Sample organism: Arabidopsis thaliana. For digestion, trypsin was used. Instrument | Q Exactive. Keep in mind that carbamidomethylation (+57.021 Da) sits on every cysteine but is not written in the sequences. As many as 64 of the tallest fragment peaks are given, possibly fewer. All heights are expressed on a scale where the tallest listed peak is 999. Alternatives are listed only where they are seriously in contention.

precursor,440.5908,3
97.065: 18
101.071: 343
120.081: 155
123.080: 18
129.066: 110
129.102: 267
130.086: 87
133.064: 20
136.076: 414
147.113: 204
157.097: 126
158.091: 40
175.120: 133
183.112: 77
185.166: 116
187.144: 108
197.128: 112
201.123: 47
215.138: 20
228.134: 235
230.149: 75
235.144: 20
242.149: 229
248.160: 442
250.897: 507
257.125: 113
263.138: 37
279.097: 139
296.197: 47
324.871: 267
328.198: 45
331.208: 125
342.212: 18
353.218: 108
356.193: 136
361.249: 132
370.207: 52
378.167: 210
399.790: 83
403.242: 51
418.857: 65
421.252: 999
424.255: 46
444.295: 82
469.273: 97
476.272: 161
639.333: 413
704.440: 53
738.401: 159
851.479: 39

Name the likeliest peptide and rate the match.
GAVGALLVYDITK
Estimated confidence: 99%
Other candidates: nothing close

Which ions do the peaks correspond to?
248.16 y2, 136.08 imm(Y), 639.33 y5, 101.07 a2, 129.10 y1-H2O, 228.13 b3, 242.15 int(GAL), 378.17 int(VYD), 147.11 y1, 476.27 y4, 738.40 y6, 279.10 int(YD), 356.19 b5, 361.25 y3, 157.10 int(VG), 197.13 int(IT-H2O), 129.07 b2, 187.14 int(IT-CO), 469.27 b6, 130.09 y1-NH3, 230.15 y2-H2O, 328.20 a5, 851.48 y7, 263.14 int(VY), 235.14 int(VY-CO), 215.14 int(IT)

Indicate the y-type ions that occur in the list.
y1, y2, y3, y4, y5, y6 and y7.

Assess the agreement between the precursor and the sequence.
The calculated m/z comes out at 440.5905, for an error of +0.7 ppm.

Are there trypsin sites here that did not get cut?
Missed sites: 0.

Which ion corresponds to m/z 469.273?
Ion b6 is the peak at m/z 469.273: the first 6 residues (GAVGAL), charge 1+.